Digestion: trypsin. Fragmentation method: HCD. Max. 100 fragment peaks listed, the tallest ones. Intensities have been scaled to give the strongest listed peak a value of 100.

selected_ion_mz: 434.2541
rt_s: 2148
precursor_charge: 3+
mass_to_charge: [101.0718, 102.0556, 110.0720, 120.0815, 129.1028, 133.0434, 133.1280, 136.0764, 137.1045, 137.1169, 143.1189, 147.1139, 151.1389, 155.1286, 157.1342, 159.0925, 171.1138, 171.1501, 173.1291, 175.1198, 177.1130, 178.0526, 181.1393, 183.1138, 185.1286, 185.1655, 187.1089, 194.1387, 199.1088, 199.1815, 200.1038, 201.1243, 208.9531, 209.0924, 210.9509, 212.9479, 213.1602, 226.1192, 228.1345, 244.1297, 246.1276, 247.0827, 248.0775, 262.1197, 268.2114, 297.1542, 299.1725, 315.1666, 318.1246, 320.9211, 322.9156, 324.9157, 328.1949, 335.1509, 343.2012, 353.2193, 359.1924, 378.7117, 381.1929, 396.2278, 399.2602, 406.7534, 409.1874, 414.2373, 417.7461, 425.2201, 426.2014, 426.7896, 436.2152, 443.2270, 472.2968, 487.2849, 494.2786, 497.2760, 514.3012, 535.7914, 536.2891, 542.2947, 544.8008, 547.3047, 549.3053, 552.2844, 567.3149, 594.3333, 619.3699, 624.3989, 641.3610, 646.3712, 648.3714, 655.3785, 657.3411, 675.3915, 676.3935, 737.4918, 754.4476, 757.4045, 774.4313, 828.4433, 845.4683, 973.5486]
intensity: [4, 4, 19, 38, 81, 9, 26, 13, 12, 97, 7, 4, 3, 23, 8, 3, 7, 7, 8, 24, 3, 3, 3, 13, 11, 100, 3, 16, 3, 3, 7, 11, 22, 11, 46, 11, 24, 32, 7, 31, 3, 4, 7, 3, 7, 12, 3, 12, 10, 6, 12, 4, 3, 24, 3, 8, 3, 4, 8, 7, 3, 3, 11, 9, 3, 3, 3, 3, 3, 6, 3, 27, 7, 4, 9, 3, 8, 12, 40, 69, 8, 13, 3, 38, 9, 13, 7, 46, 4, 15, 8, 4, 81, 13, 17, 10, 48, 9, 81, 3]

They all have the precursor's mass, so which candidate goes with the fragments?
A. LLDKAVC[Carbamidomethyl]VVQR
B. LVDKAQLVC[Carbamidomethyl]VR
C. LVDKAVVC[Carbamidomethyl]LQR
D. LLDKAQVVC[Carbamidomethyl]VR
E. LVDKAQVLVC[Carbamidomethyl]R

(E)
In terms of matched b and y ions, the counts are 2 for A, 11 for B, 8 for C, 2 for D and 13 for E.

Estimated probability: 99%
Ions assigned: y1 (175.1198), y2 (335.1509), y4 (547.3047), y5 (646.3712), y6 (774.4313), y7 (845.4683), y8++ (487.2849), y9++ (544.8008), y10++ (594.3333), b2 (213.1602), b6 (655.3785), b6++ (328.1949), b7 (754.4476), y2-NH3 (318.1246), y6-NH3 (757.4045), y7-NH3 (828.4433), y9-H2O++ (535.7914), y9-NH3++ (536.2891), a2 (185.1655), internal AQV (299.1725), internal DKA (315.1666), internal VDK (343.2012), internal VDKA (414.2373), internal DKAQ (443.2270), immonium Q (101.0718), immonium C(cam) (133.0434)